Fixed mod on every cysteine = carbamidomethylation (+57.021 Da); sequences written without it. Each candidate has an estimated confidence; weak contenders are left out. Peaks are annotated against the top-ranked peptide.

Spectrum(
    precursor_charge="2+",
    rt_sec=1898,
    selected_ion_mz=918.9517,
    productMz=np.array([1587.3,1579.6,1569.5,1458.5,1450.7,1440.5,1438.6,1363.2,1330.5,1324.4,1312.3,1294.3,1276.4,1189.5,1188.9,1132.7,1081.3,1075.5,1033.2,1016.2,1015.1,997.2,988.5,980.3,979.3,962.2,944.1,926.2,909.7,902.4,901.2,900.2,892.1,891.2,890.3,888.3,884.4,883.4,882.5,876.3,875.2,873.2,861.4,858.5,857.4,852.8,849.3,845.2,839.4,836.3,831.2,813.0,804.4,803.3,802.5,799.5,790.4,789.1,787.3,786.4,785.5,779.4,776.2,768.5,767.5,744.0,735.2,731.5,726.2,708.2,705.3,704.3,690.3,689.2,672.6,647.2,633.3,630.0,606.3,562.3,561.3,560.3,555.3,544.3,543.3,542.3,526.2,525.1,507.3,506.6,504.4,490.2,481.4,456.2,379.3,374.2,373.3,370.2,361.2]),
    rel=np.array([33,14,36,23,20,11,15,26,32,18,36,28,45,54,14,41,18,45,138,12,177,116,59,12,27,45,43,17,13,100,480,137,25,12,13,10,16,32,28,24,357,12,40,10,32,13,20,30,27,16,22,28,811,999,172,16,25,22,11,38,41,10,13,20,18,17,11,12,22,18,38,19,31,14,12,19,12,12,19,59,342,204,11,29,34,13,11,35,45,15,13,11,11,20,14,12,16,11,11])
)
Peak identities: y8 875.2 | b5 561.3 | b11-18 1015.1 | b11 1033.2 | y9 988.5 | b5 isotope 562.3 | y12 1189.5 | y10 1075.5 | y4 507.3 | b10 962.2 | y13 1276.4 | y11 1132.7 | b7 705.3 | b5-18 543.3 | b14 1330.5 | y8-18 857.4 | y6-17 690.3 | y16^2 790.4 | y8 isotope 876.3 | b15 1458.5 | b9-18 831.2 | b4-18 456.2 | b11-18 isotope 1016.2
Proposed sequence: EQESSSGGSLAPTVQEPK[Label:13C(6)]
Conf.: 0.99
Modified residues: a heavy SILAC label on K18 | Molecular formula: C69[13C]6H123N21O32 | Share of listed intensity explained: 28% | Source protein: Protein disulfide-isomerase TMX3 (Tmx3, Q8BXZ1) | Taxon: Mus musculus | Order not fixed by the main ion series: E1-Q2, E3-S5, P12-V14, E16-K18

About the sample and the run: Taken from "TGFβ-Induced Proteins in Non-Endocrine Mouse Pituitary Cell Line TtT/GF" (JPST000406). Sample source (organism): Mus musculus. Conditions of this sample: strain: TtT/GF; material: cultured cells; silac mix: vehicle (light) and TGFβ (heavy); fraction: fraction 2. The proteins underwent trypsin digestion. Instrument used: LTQ Orbitrap. Fragments were measured at unit resolution, so match them within 0.5 m/z.